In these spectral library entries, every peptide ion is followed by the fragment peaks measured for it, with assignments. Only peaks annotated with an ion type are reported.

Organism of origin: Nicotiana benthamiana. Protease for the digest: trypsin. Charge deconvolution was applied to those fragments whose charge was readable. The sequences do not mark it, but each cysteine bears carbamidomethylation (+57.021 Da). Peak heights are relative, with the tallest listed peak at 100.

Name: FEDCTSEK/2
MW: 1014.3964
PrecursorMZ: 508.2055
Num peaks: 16
102.055 6 imm. E
120.081 100 imm. F
129.102 14 y(1)-H2O
130.086 6 y(1)-NH3
147.113 17 y(1)
249.123 39 a(2)
258.145 2 y(2)-H2O
276.155 2 y(2)
277.118 12 b(2)
363.187 6 y(3)
377.112 2 internal-DCT
464.234 6 y(4)
624.265 10 y(5)
739.292 67 y(6)
850.325 10 y(7)-H2O
868.334 42 y(7)
Confidence: very high, 99%

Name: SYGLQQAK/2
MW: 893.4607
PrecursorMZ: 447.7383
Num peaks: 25
101.071 3 imm. Q
129.102 9 y(1)-H2O
130.086 3 y(1)-NH3
136.076 18 imm. Y
143.118 3 internal-GL-CO
147.113 6 y(1)
171.113 3 internal-GL
218.150 3 y(2)
223.107 100 a(2)
251.102 10 b(2)
257.124 4 internal-QQ
299.171 3 internal-GLQ
308.124 7 b(3)
328.198 2 y(3)-H2O
329.181 3 y(3)-NH3
346.208 5 y(3)
427.230 2 internal-GLQQ
439.227 2 parent-NH3^2
456.257 3 y(4)-H2O
457.239 5 y(4)-NH3
474.267 7 y(4)
587.351 6 y(5)
627.346 3 y(6)-NH3
644.372 79 y(6)
807.435 6 y(7)
Confidence: very high, 99%

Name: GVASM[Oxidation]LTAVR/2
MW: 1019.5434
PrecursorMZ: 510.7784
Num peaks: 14
129.102 100 a(2)
157.097 39 b(2)
158.092 8 y(1)-NH3
175.119 35 y(1)
228.134 13 b(3)
345.224 16 y(3)
446.272 35 y(4)
559.355 48 y(5)
642.391 11 y(6)-CH4SO
706.392 26 y(6)
729.425 26 y(7)-CH4SO
793.425 47 y(7)
800.462 24 y(8)-CH4SO
864.461 45 y(8)
Confidence: very high, 99%